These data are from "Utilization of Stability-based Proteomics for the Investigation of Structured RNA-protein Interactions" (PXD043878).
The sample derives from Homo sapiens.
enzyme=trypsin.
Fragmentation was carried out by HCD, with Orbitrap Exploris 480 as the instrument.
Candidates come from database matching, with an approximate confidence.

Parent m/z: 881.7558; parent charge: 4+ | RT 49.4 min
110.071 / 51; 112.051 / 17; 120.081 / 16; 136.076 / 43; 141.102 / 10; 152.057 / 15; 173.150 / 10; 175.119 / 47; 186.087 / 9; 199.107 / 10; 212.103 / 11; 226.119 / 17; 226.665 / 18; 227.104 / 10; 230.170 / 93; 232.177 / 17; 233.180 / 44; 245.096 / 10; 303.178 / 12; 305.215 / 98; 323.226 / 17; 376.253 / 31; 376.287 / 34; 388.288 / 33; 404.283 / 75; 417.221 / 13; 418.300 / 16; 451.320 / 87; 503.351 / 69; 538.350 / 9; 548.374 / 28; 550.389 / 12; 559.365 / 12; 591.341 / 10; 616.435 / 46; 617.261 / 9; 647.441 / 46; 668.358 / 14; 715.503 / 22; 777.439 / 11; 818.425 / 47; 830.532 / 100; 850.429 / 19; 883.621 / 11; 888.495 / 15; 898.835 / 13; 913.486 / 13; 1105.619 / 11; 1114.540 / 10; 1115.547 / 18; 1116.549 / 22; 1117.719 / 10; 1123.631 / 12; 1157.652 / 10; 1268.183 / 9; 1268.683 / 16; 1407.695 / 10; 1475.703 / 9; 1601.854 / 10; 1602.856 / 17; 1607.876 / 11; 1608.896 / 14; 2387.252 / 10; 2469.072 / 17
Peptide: (tmtpro)-VVIVDPETNK(tmtpro)EMSVQEAYK(tmtpro)K(tmtpro)
Reliability: high
Alternative assignments: -
Chemical formula: C133[13C]28H267N29[15N]8O46S | Mass error: -4.9 ppm | Share of listed intensity explained: 40% | Protein's organism: Homo sapiens
Ions assigned:
830.532  b5
305.215  tag ion
451.320  y1
404.283  b1
503.351  b2
616.435  b3
136.076  immonium Y
376.287  a1
715.503  b4
898.835  y15+++
559.365  y4++
883.621  y2
777.439  ETNK(tmtpro) internal
1117.719  y4